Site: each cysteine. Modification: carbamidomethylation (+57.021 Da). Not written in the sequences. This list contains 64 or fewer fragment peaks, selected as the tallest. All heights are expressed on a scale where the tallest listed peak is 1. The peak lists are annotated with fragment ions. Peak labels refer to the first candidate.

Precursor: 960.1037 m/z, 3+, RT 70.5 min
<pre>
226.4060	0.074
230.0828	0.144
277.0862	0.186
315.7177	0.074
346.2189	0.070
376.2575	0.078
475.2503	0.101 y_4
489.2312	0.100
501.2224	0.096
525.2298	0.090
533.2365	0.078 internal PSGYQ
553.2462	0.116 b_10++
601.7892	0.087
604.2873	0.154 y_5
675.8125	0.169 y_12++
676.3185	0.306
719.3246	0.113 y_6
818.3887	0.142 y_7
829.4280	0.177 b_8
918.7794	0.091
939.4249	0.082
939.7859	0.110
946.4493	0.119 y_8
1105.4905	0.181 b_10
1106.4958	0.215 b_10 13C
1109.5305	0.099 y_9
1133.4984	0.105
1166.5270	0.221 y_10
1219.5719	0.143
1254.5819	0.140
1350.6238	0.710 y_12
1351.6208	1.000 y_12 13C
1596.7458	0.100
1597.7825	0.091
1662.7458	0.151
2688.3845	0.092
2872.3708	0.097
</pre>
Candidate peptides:
  KTPSNMAVM(+15.99)EIYM(+15.99)PSGYQVDEEQAK [fairly confident]
PTMs: oxidation on M9 and oxidation on M13; Calculated mass: 2877.2871 Da; Error: +0.8 ppm; Intensity explained: 59%; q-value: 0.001; From protein: TEP1-F (RvY_13322, A0A1D1VMF5); Order not fixed by the main ion series: K1-V8, M9-E10, I11-M13, P14-S15, E22-K25

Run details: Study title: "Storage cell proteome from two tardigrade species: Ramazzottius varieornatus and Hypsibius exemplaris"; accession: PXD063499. Organisms in this study: Ramazzottius varieornatus and Hypsibius exemplaris. Sample details: material: storage cells; treatment: starved 48 h. Enzymatic digestion was performed using trypsin. The instrument in this experiment was Orbitrap Exploris 480; ions were fragmented by HCD.